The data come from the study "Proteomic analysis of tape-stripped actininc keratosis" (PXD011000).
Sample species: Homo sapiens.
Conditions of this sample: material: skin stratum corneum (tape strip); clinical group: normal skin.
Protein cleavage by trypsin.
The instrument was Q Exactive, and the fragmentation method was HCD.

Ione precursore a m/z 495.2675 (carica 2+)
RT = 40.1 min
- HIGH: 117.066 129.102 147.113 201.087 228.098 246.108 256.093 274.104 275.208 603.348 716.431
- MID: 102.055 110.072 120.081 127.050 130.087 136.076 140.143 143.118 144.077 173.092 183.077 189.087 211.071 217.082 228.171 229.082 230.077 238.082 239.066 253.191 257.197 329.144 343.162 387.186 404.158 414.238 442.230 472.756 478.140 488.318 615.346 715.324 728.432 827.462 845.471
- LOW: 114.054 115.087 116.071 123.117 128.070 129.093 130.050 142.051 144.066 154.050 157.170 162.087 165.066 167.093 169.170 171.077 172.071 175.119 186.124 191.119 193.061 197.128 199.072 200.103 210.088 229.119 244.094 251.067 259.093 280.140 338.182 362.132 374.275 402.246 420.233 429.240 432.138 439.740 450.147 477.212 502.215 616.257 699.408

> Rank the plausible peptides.
[Carbamidomethyl]-SEIDNVKK
Conf.: 90%

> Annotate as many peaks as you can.
m/z 117.066: a1
m/z 716.431: y6
m/z 246.108: a2
m/z 129.102: y1-H2O
m/z 274.104: b2
m/z 256.093: b2-H2O
m/z 603.348: y5
m/z 147.113: y1
m/z 275.208: y2
m/z 130.087: y1-NH3
m/z 845.471: y7
m/z 343.162: int IDN
m/z 102.055: Imm-E
m/z 488.318: y4
m/z 414.238: y7-H2O 2+
m/z 442.230: int IDNV
m/z 230.077: int DN
m/z 329.144: int DNV
m/z 257.197: y2-H2O
m/z 228.171: int VK
m/z 387.186: b3
m/z 827.462: y7-H2O
m/z 715.324: b6
m/z 502.215: b4
m/z 616.257: b5
m/z 229.119: int ID
m/z 374.275: y3
m/z 699.408: y6-NH3

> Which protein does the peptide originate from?
Keratin, type II cytoskeletal 1 (KRT1, P04264), residues 410 to 417.

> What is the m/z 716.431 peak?
The annotation at m/z 716.431 is y6, which stands for the last 6 residues (IDNVKK), charge 1+.

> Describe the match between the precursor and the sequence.
We calculate m/z 495.2667, so the error is +1.5 ppm.